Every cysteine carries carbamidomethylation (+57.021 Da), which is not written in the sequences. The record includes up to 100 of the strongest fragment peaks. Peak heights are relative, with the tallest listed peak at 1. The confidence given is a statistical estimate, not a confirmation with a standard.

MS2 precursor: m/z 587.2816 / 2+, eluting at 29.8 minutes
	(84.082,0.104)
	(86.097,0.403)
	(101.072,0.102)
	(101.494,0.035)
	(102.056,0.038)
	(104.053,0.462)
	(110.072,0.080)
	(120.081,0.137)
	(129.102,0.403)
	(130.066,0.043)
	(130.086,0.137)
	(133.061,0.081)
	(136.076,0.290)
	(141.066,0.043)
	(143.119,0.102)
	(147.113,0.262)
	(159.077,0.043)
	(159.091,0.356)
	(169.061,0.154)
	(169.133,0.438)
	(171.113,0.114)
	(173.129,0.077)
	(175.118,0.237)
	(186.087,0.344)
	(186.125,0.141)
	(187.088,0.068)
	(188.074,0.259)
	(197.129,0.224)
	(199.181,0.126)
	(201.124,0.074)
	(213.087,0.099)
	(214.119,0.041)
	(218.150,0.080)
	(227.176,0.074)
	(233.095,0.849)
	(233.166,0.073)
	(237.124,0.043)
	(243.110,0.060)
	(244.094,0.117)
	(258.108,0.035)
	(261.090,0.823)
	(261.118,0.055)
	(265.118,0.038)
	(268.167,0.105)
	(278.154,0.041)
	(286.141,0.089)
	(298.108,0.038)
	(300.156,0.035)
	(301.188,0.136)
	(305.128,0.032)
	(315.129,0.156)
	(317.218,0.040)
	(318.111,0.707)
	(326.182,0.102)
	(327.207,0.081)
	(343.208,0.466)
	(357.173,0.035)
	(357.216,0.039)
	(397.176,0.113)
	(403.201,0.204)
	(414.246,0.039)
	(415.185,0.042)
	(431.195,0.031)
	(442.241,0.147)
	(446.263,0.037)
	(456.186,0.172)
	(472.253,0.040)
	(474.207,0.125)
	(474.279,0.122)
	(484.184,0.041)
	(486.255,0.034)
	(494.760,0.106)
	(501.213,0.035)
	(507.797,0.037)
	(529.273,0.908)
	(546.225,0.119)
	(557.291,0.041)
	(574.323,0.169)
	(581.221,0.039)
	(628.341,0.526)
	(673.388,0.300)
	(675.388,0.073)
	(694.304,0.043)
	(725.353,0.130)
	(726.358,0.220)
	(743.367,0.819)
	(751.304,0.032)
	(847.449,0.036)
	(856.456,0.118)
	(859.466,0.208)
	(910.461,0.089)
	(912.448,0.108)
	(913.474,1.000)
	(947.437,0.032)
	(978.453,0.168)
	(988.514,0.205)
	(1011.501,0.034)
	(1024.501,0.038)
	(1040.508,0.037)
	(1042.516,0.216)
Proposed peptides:
1. MEGLDVGEPAR - 0.99
Chemical formula: C48H80N14O18S
Monoisotopic mass: 1172.5496 Da
Precursor error: -0.8 ppm
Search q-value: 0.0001
From protein: NADP-dependent oxidoreductase domain-containing protein (PSYICH_LOCUS2771, A0A9P0CIH6)
Protein positions: 193-203
Precursor neutral mass: 1172.549 Da
Peak annotations: immonium L/I at 86.097 | immonium E at 102.056 | immonium M at 104.053 | int(GL-CO) at 143.119 | int(GL) at 171.113 | y1 at 175.118 | a2 at 233.095 | b2 at 261.090 | int(GLD) at 286.141 | int(EGL) at 300.156 | b3 at 318.111 | y3-NH3 at 326.182 | y3 at 343.208 | a4 at 403.201 | int(EGLD) at 415.185 | b4 at 431.195 | y4 at 472.253 | y5 at 529.273 | b5 at 546.225 | y6 at 628.341 | y7-H2O at 725.353 | y7 at 743.367 | y8 at 856.456 | y9 at 913.474 | y10-H2O at 1024.501 | y10 at 1042.516
Apparently also in the isolation window: ANEWVQEVAK/2 at m/z 587.30, with y1 at 147.113 | b2 at 186.087 | y2 at 218.150 | b3 at 315.129 | y3 at 317.218 | y4 at 446.263 | y5 at 574.323 | y6 at 673.388 | y7 at 859.466 | y8 at 988.514

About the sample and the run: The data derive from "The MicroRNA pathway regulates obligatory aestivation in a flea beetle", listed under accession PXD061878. The sample under study is from Psylliodes chrysocephalus. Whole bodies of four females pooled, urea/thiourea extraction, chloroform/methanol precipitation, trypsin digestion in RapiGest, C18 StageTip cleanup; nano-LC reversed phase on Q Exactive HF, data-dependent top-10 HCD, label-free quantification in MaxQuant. Experimental condition: material: whole body, adult females (pool of 4). enzyme=trypsin. Fragment ions were generated by HCD.